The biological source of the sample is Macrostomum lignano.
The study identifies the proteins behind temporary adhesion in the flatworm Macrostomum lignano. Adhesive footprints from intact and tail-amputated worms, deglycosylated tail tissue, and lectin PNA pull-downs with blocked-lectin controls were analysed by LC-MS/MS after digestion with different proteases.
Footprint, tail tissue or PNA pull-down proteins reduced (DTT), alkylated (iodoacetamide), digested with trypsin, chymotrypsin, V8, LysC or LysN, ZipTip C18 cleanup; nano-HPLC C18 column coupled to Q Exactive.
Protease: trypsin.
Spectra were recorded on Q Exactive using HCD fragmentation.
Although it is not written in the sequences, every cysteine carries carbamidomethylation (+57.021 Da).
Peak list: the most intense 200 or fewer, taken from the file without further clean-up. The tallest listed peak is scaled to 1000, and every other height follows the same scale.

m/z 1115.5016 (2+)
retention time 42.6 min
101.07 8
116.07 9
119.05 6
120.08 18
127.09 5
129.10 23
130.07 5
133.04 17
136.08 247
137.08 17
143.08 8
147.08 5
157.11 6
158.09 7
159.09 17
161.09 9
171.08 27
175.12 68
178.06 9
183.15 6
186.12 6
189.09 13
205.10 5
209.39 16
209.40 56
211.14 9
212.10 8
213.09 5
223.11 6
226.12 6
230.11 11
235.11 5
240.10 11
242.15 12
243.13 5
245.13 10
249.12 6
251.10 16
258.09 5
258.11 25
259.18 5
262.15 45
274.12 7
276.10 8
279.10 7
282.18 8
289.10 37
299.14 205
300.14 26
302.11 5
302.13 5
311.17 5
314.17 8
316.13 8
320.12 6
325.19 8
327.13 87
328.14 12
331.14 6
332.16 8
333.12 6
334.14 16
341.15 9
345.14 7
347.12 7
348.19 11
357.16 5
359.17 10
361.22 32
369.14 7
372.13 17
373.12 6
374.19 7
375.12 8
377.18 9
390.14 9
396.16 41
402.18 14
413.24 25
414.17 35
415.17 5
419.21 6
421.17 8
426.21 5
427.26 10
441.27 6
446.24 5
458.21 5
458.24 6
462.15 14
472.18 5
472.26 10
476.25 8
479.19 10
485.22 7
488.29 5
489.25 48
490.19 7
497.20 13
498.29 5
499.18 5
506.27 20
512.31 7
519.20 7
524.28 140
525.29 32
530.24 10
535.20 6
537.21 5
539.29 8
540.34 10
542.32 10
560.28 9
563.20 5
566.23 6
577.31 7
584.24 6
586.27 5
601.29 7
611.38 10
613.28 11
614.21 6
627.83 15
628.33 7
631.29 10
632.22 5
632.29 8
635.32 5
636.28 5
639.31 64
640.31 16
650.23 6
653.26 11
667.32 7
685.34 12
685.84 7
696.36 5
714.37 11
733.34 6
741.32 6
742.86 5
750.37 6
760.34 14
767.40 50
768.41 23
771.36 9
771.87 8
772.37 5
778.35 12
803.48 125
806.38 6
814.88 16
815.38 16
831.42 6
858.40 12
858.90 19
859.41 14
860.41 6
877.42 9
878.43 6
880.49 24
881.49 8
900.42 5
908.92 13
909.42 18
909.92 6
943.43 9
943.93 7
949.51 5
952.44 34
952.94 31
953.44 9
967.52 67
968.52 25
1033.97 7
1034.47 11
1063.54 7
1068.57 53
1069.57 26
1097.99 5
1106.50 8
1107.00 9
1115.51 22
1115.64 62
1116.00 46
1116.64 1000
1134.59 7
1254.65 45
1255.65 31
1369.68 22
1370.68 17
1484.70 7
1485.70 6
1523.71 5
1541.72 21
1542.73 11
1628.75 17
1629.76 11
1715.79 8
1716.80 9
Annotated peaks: [(136.08, "Imm-Y"), (137.08, "Imm-Y isotope"), (157.11, "y1-H2O"), (158.09, "y1-NH3"), (159.09, "Imm-W"), (161.09, "internal ST-CO"), (171.08, "internal ST-H2O"), (175.12, "y1"), (189.09, "internal ST"), (223.11, "internal YS-CO"), (245.13, "y2-NH3"), (251.10, "internal YS"), (262.15, "y2"), (274.12, "internal DW-CO"), (279.10, "internal DY"), (299.14, "a2"), (300.14, "a2 isotope"), (302.11, "internal DW"), (327.13, "b2"), (328.14, "b2 isotope"), (347.12, "internal SSGD"), (361.22, "y3"), (375.12, "internal SGDD"), (396.16, "b3-H2O"), (414.17, "b3"), (415.17, "b3 isotope"), (490.19, "internal DWTS"), (497.20, "b4-H2O"), (506.27, "y4-H2O"), (524.28, "y4"), (525.29, "y4 isotope"), (584.24, "b5-H2O"), (627.83, "y10++"), (628.33, "y10++ isotope"), (639.31, "y5"), (640.31, "y5 isotope"), (685.34, "y11++"), (685.84, "y11++ isotope"), (742.86, "y12++"), (767.40, "y6"), (768.41, "y6 isotope"), (771.36, "y13++"), (771.87, "y13++ isotope"), (772.37, "y13++ 2nd isotope"), (814.88, "y14++"), (815.38, "y14++ isotope"), (858.40, "y15++"), (858.90, "y15++ isotope"), (880.49, "y7"), (881.49, "y7 isotope"), (908.92, "y16++"), (909.42, "y16++ isotope"), (909.92, "y16++ 2nd isotope"), (943.43, "y17-H2O++"), (943.93, "y17-H2O++ isotope"), (949.51, "y8-H2O"), (952.44, "y17++"), (952.94, "y17++ isotope"), (953.44, "y17++ 2nd isotope"), (967.52, "y8"), (968.52, "y8 isotope"), (1033.97, "y18++"), (1034.47, "y18++ isotope"), (1068.57, "y9"), (1069.57, "y9 isotope"), (1106.50, "prec-H2O++"), (1107.00, "prec-H2O++ isotope"), (1254.65, "y10"), (1255.65, "y10 isotope"), (1369.68, "y11"), (1370.68, "y11 isotope"), (1484.70, "y12"), (1485.70, "y12 isotope"), (1523.71, "y13-H2O"), (1541.72, "y13"), (1542.73, "y13 isotope"), (1628.75, "y14"), (1629.76, "y14 isotope"), (1715.79, "y15"), (1716.80, "y15 isotope")]
Candidate peptides:
- YYSTSSGDDWTSLKDYVSR: 0.99
PTMs: none
Intensity explained: 47%
Order taken from the database: none